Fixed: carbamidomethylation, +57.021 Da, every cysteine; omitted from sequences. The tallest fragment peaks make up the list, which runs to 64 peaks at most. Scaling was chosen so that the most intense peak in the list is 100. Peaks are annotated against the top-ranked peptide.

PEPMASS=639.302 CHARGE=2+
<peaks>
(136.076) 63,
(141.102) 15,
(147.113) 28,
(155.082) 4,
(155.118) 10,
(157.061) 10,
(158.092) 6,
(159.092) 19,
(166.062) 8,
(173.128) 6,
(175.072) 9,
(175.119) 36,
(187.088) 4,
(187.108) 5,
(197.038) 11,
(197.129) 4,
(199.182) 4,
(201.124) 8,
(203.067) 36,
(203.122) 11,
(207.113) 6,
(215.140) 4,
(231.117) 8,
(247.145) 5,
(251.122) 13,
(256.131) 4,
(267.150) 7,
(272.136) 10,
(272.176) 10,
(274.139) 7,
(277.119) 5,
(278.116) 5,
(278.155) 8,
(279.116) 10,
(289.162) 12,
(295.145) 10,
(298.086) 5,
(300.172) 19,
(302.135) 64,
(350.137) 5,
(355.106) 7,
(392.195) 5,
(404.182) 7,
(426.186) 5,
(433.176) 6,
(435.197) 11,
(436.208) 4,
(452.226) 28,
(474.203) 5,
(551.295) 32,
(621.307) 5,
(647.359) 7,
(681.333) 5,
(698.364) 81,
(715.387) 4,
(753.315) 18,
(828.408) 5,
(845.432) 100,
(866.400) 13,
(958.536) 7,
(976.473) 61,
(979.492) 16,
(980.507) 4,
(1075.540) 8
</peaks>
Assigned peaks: {"imm. Y": 136.08, "y1-17": 158.09, "a2": 175.07, "y1": 175.12, "b2": 203.07, "int VM-28": 203.12, "int VM": 231.12, "int FV": 247.15, "int MF-28": 251.12, "int FF-28": 267.15, "y2-17": 272.14, "a3": 274.14, "int YN": 278.12, "int MF": 279.12, "y2": 289.16, "int FF": 295.15, "b3": 302.14, "int MFF": 426.19, "b4": 433.18, "y3-17": 435.20, "y3": 452.23, "y4": 551.30, "y5-17": 681.33, "y5": 698.36, "y6-17": 828.41, "y6": 845.43, "y7": 976.47, "y8": 1075.54}
ID: SDVMFFVYNR (confident, 99%)
Share of listed intensity explained: 68%
Bond coverage: 8 of 9
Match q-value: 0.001
Order not fixed by the main ion series: S1-D2

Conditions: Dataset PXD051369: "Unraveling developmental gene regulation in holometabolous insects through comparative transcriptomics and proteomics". Sample organism: Bombyx mori. Conditions of this sample: material: whole animal; time: egg, freshly laid (white); stage: egg. The digest was prepared with trypsin. The instrument was Orbitrap Exploris 480, and the fragmentation method was HCD.